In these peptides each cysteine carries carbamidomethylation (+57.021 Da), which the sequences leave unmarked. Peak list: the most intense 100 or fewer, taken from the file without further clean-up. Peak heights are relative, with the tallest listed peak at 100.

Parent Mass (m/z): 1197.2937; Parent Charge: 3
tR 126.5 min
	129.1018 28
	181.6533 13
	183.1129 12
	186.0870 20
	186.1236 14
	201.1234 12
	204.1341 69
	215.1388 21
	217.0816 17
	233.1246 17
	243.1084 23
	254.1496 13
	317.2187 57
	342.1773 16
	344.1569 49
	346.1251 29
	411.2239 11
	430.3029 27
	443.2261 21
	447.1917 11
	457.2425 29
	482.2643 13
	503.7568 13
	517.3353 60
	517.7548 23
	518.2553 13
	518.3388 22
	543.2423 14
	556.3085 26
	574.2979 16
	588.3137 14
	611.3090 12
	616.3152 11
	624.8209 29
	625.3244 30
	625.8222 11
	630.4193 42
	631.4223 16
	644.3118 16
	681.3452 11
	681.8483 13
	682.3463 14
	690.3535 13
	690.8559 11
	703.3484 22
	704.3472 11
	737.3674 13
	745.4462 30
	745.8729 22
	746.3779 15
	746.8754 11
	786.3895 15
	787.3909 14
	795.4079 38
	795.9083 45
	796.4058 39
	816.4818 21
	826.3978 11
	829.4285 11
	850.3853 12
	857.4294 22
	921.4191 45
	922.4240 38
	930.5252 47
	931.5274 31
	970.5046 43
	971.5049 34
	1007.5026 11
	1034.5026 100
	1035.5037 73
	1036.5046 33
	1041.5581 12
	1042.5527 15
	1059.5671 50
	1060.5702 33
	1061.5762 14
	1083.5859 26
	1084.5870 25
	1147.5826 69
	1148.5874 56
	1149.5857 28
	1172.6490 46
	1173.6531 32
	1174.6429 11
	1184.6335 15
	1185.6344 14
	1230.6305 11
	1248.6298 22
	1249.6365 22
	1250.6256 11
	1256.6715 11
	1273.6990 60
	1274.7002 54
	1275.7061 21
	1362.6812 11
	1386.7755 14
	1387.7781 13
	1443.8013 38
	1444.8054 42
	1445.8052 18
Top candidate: KAM[Oxidation]LQDM[Oxidation]AILTGGQVISEEVGLTLENADLSLLGK
Certainty: very high
PTMs: oxidation on M3 and oxidation on M7
Formula: C154H265N39O54S2
Precursor error: -1.1 ppm
Matched intensity: 88%
Bonds covered: 23 of 33
Organism: Mycobacterium tuberculosis
Fragment assignments:
129.10,y1-H2O+
183.11,b2-NH3+
186.09,internal-GQ
186.12,y2-H2O+
201.12,internal-IS
204.13,y2+
215.14,internal-LT
217.08,internal-SE
243.11,internal-GGQ
317.22,y3+
342.18,internal-GGQV
344.16,internal-TGGQ
346.13,internal-SEE
430.30,y4+
443.23,b4-NH3+
447.19,internal-DM[Oxidation]AI
517.34,y5+
517.75,b9++
518.26,b9++ M+1
518.34,y5+ M+1
574.30,b10++
588.31,b5+
616.32,b11-NH3++
624.82,b11++
625.32,b11++ M+1
625.82,b11++ M+2
630.42,y6+
631.42,y6+ M+1
681.85,b13++
682.35,b13++ M+1
703.35,b6+
704.35,b6+ M+1
737.37,b14-NH3++
745.45,y7+
745.87,b14++
746.38,b14++ M+1
746.88,b14++ M+2
795.41,b15++
795.91,b15++ M+1
796.41,b15++ M+2
816.48,y8+
850.39,b7+
921.42,b8+
922.42,b8+ M+1
930.53,y9+
931.53,y9+ M+1
970.50,b9-CH4SO+
971.50,b9-CH4SO+ M+1
1034.50,b9+
1035.50,b9+ M+1
1036.50,b9+ M+2
1041.56,y10-H2O+
1042.55,y10-NH3+
1059.57,y10+
1060.57,y10+ M+1
1061.58,y10+ M+2
1083.59,b10-CH4SO+
1084.59,b10-CH4SO+ M+1
1147.58,b10+
1148.59,b10+ M+1
1149.59,b10+ M+2
1172.65,y11+
1173.65,y11+ M+1
1184.63,b11-CH4SO+
1185.63,b11-CH4SO+ M+1
1230.63,b11-H2O+
1248.63,b11+
1249.64,b11+ M+1
1256.67,y12-NH3+
1273.70,y12+
1274.70,y12+ M+1
1275.71,y12+ M+2
1362.68,b13+
1386.78,y13+
1387.78,y13+ M+1
1443.80,y14+
1444.81,y14+ M+1
1445.81,y14+ M+2

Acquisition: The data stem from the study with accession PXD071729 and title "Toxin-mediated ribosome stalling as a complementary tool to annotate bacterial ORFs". The sample originates from Mycobacterium tuberculosis H37Rv. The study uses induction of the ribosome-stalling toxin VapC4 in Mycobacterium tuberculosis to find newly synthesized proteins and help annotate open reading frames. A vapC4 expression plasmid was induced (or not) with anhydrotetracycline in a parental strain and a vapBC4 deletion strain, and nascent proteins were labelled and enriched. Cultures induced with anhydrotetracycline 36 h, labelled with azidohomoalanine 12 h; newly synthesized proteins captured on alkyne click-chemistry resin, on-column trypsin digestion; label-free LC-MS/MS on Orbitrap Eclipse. Enzyme: trypsin. Instrument used: Orbitrap Eclipse.